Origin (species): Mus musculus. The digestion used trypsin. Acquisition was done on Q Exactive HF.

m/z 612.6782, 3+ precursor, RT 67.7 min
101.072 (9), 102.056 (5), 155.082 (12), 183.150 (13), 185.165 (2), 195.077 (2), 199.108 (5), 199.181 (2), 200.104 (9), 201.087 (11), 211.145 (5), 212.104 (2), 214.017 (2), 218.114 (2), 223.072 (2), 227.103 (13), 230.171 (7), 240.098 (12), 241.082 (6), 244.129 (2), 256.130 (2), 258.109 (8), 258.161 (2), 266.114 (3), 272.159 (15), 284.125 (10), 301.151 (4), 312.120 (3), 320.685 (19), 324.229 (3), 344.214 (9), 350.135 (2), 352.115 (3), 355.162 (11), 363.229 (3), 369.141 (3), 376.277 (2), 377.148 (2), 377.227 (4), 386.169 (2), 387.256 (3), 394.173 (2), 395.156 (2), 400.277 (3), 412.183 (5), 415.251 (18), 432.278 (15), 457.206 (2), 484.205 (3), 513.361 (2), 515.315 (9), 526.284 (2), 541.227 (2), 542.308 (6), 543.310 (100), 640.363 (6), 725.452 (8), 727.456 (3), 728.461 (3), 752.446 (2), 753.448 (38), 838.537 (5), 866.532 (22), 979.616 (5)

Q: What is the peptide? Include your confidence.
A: (tmt)-NAQPLLLVGPEQEQA [99%]

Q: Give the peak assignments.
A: immonium Q 101.072; immonium E 102.056; int GP 155.082; int PL-28 183.150; int PE-28 199.108; y2-18 200.104; y2-17 201.087; int PL 211.145; y2 218.114; int PE 227.103; tag ion 230.171; int EQ-18 240.098; int EQ 258.109; int GPE-18 266.114; int GPE 284.125; int PLL 324.229; b1 344.214; int PEQ 355.162; int QEQ 386.169; a2 387.256; int GPEQ 412.183; b2 415.251; y4-18 457.206; int PEQE 484.205; a3 515.315; b3-17 526.284; b3 543.310; b4 640.363; a5 725.452; b5 753.448; a6 838.537; b6 866.532; b7 979.616

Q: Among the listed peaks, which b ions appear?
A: b1, b2, b3, b4, b5, b6 and b7.